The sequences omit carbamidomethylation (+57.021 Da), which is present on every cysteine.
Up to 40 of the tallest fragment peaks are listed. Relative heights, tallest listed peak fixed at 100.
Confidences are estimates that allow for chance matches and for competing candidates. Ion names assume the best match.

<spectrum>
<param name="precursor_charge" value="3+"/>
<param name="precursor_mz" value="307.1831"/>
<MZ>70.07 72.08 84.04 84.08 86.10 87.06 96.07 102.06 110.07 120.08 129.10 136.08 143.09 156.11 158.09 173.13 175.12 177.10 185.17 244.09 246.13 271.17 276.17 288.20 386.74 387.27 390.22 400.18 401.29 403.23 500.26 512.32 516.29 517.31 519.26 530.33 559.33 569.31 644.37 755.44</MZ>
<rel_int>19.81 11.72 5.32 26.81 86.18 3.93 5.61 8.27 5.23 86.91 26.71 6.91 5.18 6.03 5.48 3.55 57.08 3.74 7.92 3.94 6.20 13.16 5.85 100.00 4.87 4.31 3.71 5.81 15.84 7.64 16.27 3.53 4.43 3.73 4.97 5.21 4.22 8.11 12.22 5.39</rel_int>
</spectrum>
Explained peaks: 175.12 y1, 288.20 y2, 401.29 y3, 530.33 y4, 644.37 y5, 386.74 y6(2+), 276.17 b2, 390.22 b3, 519.26 b4, 158.09 y1-NH3, 271.17 y2-NH3, 512.32 y4-H2O, 755.44 y6-NH3, 244.09 internal NE, 84.04 E-H2O immonium, 84.08 K-NH3 immonium, 86.10 L/I immonium, 87.06 N immonium, 102.06 E immonium, 120.08 F immonium
Suggested sequence: FKNELIR (very high, 99%)
Modifications: none; Elemental formula: C42H70N12O11; Calculated mass: 918.5287 Da; Precursor mass error: -1.3 ppm; Matched intensity: 74%; Bond coverage: 6 of 6; Protein: Eukaryotic translation initiation factor 2 subunit gamma (SMACR_00630, A0A8S8ZV65); Protein positions: 111-117; Neutral mass: 918.527 Da; Residues whose order the peaks leave open: none

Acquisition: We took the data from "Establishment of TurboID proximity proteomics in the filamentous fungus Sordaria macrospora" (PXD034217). Species sampled: Sordaria macrospora. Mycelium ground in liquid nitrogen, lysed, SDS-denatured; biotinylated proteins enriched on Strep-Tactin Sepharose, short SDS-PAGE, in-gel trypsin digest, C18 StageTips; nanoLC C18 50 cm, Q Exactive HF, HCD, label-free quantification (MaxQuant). Sample conditions: material: mycelium; medium: Sordaria Westergaard's medium with 50 nM biotin and 40 mg/L arginine; time: 4 days growth; treatment: biotin boost 10 µM, 30 min; extract: biotin affinity purification (Strep-Tactin). Cleavage enzyme: trypsin. Mass spectrometer used: Q Exactive HF. Peaks come from MaxQuant's processed lists, in which most multiply charged fragments are given as 1+.